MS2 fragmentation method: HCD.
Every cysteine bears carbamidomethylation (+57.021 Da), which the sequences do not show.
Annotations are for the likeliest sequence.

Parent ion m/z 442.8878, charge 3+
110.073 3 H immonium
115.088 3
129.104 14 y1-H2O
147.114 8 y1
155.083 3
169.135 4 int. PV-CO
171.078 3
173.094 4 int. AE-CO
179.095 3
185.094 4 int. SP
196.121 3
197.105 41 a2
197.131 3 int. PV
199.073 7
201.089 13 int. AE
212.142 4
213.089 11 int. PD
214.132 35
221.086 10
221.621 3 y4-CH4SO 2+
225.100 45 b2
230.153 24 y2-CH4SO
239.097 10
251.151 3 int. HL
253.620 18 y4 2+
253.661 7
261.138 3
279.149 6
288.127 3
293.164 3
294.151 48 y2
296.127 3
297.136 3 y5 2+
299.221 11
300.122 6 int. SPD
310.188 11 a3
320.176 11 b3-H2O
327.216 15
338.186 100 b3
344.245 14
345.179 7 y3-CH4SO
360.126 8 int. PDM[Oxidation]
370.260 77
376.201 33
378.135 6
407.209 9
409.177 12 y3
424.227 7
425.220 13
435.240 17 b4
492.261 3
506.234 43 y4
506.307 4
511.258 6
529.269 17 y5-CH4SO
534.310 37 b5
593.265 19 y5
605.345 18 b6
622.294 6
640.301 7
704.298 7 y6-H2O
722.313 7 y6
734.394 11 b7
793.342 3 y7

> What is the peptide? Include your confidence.
SHLPVAESPDM[Oxidation]K (0.99)